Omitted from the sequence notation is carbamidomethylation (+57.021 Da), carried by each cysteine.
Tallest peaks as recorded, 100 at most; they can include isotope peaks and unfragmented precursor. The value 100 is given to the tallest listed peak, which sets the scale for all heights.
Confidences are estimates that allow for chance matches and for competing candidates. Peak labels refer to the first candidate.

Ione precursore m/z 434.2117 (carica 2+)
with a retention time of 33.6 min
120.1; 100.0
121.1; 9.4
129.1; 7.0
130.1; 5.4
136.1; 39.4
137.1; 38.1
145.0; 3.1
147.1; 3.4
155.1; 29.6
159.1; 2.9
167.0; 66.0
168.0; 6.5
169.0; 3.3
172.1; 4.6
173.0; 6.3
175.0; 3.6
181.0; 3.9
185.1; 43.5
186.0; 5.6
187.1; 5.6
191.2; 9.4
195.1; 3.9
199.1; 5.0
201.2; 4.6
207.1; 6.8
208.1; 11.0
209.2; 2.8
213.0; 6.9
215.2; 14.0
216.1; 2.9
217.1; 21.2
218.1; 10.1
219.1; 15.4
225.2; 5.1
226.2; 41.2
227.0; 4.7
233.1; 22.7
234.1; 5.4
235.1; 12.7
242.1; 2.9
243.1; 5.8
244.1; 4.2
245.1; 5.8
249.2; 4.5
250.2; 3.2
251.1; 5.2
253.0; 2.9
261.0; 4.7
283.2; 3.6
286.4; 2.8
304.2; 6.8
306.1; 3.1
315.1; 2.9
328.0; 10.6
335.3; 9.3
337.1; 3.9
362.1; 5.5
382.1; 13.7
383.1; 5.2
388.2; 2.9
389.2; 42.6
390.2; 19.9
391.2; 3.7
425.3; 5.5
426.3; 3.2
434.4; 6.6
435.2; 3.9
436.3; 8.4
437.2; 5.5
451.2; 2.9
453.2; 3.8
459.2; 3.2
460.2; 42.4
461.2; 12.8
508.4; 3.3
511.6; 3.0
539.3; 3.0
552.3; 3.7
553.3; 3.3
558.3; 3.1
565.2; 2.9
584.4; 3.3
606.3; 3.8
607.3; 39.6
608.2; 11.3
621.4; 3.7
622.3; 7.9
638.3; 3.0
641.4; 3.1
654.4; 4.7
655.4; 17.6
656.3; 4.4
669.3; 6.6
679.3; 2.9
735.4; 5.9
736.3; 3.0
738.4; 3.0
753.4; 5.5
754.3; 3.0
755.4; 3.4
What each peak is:
120.1: imm(F)
136.1: imm(Y)
155.1: y1+
208.1: y2-H2O+
226.2: y2+
233.1: a2+
243.1: b2-H2O+
261.0: b2+
389.2: y3+
460.2: y4+
461.2: y4+ isotope
607.3: y5+
608.2: y5+ isotope
738.4: y6+
First choice: EMFAYAK(+8.01) [0.99]
Modifications: a heavy SILAC label on K7
Monoisotopic mass: 866.4088 Da
Error: +0.1 ppm
Explained intensity: 40%
Cleavages seen: 6 of 6
Protein: 26S proteasome subunit RPT4 (RPT4, P53549)
Protein positions: 265-271
Organism: Saccharomyces cerevisiae
Neutral mass: 866.409 Da
Residues whose order the peaks leave open: none

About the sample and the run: The sample was taken from Saccharomyces cerevisiae. Recorded for this sample: material: chromatin fraction. Digest: trypsin. Instrument: Orbitrap Fusion (fragmentation by HCD). MS2 resolution: low (0.5 m/z tolerance).